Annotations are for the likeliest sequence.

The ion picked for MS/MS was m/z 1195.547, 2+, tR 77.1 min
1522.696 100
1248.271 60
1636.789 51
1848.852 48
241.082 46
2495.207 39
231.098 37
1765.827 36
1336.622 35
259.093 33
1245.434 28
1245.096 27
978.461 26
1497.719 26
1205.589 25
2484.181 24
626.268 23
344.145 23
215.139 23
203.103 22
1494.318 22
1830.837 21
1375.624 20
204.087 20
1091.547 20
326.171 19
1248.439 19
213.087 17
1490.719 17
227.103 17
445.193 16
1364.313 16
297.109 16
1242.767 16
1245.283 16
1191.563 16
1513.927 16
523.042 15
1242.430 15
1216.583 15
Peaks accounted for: [(297.109, "y2 +DY"), (626.268, "y5 +TLD"), (978.461, "b9"), (1091.547, "b10 +L"), (1205.589, "b11 +N"), (1336.622, "b12 +M"), (1522.696, "b14 +GE"), (1375.624, "b13-H2O"), (1848.852, "b17-NH3"), (344.145, "internal LDD"), (445.193, "internal TLDD")]
Suggested sequence: FSVNASSERLNMGEIETLDDY [90%]
Calculated monoisotopic mass: 2389.0744 Da | Intensity explained: 33% | Backbone bonds with an ion: 7 of 20 | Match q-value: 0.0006 | Taxon: Homo sapiens | Residues whose order the peaks leave open: F1-R9, G13-E14, I15-E16, T17-D19, D20-Y21

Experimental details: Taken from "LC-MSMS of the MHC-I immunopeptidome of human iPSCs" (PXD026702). Origin (species): Homo sapiens. The sample: strain: Fibro-iPSC; material: cells; treatment: untreated; extract: MHC class I immunoprecipitation (W6/32). Enzyme: none (no digestion step). Which instrument? Q Exactive HF.